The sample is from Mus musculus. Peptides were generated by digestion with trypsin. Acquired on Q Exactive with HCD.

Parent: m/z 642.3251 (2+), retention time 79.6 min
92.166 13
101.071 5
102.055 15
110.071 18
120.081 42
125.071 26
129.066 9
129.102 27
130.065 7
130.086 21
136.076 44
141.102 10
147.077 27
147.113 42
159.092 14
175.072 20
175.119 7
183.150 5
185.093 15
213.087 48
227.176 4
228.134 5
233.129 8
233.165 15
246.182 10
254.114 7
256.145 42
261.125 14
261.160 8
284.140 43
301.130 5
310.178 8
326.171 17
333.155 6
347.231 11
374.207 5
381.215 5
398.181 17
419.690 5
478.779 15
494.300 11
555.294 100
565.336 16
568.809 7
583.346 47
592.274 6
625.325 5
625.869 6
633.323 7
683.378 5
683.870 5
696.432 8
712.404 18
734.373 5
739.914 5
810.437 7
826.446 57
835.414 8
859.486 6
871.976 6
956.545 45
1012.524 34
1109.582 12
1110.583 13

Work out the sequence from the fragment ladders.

The 2+ precursor at m/z 642.3251 corresponds to a neutral mass of 1282.636 Da.

Beginning at water plus a proton (19.018), read the y ions from the C-terminus:
y1 147.113: +128.095 = K
y2 246.182: +99.069 = V
y3 347.231: +101.049 = T
y4 494.300: +147.069 = F
y5 565.336: +71.036 = A
y6 712.404: +147.068 = F
y7 826.446: +114.042 = N
y8 1012.524: +186.078 = W
y9 1109.582: +97.058 = P
End of the y ladder to MH+: 174.06 = perhaps S + S

Partial sequence: {174.06}PWNFAFTVK.

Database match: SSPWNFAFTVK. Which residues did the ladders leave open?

SS weighs 174.064, for the gap of 174.06.
The peptide's calculated mass is 1282.635 Da.

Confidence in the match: 99%
Labelled peaks: F immonium = 120.081 | y1-H2O = 129.102 | y1-NH3 = 130.086 | a2 = 147.077 | y1 = 147.113 | W immonium = 159.092 | b2 = 175.072 | internal-SP = 185.093 | y2 = 246.182 | b3-H2O = 254.114 | internal-PW-CO = 256.145 | internal-PW = 284.140 | internal-WN = 301.130 | internal-NFA = 333.155 | y3 = 347.231 | internal-PWN = 398.181 | y4 = 494.300 | y9++ = 555.294 | y5 = 565.336 | p-H2O++ = 633.323 | y6 = 712.404 | y7 = 826.446 | y8 = 1012.524 | y9 = 1109.582 | y9 13C = 1110.583
Probable co-eluting peptide: DPIPYLPPLEK [z=2] - b2 = 213.087 | b3 = 326.171 | y5 = 583.346 | y6 = 696.432 | y8 = 956.545